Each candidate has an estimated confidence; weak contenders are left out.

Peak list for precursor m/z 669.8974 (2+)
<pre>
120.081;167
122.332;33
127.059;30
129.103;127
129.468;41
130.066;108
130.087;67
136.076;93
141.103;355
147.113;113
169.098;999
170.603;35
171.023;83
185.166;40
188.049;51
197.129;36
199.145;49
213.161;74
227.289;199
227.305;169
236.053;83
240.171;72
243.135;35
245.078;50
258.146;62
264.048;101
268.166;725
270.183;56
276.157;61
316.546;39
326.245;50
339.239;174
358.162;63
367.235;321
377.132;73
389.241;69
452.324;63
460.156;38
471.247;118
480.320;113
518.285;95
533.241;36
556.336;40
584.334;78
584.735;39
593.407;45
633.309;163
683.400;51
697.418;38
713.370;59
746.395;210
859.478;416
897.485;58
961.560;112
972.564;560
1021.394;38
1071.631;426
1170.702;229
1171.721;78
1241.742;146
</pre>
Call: PAVVILIDELEK
Reliability: 99%
Also possible: -
Elemental formula: C62H107N13O19; Calculated monoisotopic mass: 1337.7806 Da; Error: -0.3 ppm; Share of listed intensity explained: 75%; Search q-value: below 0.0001; Order taken from the database: none
Ion assignments:
- 147.113: y1
- 276.157: y2
- 389.241: y3
- 518.285: y4
- 633.309: y5
- 746.395: y6
- 859.478: y7
- 972.564: y8
- 1071.631: y9
- 1170.702: y10
- 1241.742: y11
- 169.098: b2
- 268.166: b3
- 367.235: b4
- 480.320: b5
- 593.407: b6
- 129.103: y1-H2O
- 130.087: y1-NH3
- 258.146: y2-H2O
- 141.103: a2
- 240.171: a3
- 339.239: a4
- 452.324: a5
- 185.166: internal VI-CO
- 199.145: internal VV
- 213.161: internal VI
- 243.135: internal EL
- 245.078: internal DE
- 270.183: internal AVV
- 326.245: internal VIL
- 358.162: internal IDE
- 471.247: internal LIDE

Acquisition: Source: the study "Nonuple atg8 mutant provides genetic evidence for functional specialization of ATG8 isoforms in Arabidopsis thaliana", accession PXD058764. Biological source: Arabidopsis thaliana. The sample: strain: Col-0; material: seedlings, 7-day-old; extract: streptavidin pull-down of biotinylated proteins, on-bead trypsin digest. Protease for the digest: trypsin. Acquisition details: instrument Orbitrap Exploris 480, fragmentation HCD.